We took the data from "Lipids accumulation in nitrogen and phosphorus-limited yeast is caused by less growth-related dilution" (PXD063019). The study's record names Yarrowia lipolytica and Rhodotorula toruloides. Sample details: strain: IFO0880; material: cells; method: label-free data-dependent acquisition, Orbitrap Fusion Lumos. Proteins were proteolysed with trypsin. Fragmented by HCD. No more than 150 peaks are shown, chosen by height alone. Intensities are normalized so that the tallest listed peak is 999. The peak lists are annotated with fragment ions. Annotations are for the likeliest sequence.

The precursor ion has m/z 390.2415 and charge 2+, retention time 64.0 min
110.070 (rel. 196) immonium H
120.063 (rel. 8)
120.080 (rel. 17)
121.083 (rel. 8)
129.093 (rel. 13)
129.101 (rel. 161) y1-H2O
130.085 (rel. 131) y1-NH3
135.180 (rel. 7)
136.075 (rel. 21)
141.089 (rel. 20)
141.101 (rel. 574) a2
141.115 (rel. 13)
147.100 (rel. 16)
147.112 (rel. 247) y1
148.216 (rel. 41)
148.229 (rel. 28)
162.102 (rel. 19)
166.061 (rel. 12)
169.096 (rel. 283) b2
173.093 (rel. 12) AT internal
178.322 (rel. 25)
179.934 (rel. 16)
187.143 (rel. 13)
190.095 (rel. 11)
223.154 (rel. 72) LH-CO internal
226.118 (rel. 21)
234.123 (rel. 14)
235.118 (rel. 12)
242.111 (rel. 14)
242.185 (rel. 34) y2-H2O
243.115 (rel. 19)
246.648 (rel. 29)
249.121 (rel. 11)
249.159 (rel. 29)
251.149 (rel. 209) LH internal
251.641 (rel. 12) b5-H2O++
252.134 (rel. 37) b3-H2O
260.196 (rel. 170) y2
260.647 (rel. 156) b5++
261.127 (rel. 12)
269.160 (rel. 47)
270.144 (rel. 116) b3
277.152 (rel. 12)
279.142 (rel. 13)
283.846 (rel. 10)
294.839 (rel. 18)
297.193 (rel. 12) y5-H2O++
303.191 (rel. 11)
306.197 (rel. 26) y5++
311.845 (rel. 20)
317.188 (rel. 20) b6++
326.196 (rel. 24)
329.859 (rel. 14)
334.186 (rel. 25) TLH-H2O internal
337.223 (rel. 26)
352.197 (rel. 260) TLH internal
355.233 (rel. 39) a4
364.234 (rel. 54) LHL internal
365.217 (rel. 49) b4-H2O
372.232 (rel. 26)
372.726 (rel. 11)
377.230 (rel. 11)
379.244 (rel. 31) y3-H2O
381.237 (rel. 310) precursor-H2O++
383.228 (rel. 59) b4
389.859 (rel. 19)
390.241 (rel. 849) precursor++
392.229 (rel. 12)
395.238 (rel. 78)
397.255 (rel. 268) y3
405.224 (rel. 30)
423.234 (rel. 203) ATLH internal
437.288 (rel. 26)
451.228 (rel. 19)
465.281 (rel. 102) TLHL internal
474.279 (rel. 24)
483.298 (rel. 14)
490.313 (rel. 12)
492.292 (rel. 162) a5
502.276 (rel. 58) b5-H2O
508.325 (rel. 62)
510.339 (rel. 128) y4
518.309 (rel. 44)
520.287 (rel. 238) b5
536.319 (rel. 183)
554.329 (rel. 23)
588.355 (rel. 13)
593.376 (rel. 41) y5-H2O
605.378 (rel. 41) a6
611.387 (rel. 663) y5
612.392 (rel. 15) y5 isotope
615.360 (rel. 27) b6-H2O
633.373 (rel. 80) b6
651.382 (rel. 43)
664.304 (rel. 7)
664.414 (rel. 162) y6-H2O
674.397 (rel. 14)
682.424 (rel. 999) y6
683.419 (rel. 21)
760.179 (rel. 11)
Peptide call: PATLHLK (99%)
Modified residues: none
Elemental formula: C36H62N10O9
Calculated monoisotopic mass: 778.4701 Da
Mass error: -2.1 ppm
Specificity: one end was not made by the enzyme
Order not shown by the fragments: none